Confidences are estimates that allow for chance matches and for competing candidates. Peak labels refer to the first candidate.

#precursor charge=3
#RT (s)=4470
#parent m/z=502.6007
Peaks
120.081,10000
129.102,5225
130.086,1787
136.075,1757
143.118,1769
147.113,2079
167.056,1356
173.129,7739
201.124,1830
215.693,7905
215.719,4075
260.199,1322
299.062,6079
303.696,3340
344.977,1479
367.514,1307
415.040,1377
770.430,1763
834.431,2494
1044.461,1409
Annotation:
a(2)	173.129
y(1)-H2O	129.102
y(7)	834.431
y(1)	147.113
b(2)	201.124
y(1)-NH3	130.086
y(2)	260.199
Candidate: SIEGTALGIM(ox)EQLK
Assignment confidence: 0.90
Calculated monoisotopic mass: 1504.7807 Da; Explained intensity: 34%; Bond coverage: 4 of 13; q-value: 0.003; Precursor neutral mass: 1504.780 Da

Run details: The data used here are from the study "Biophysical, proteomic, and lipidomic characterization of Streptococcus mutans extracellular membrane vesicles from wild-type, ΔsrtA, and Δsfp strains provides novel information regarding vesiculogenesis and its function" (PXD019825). Sample origin: Streptococcus mutans serotype C. Recorded for this sample: material: cytoplasmic membrane; medium: Terleckyj defined medium; genotype: sfp deletion. Proteins were cut into peptides with trypsin. The data come from Q Exactive HF.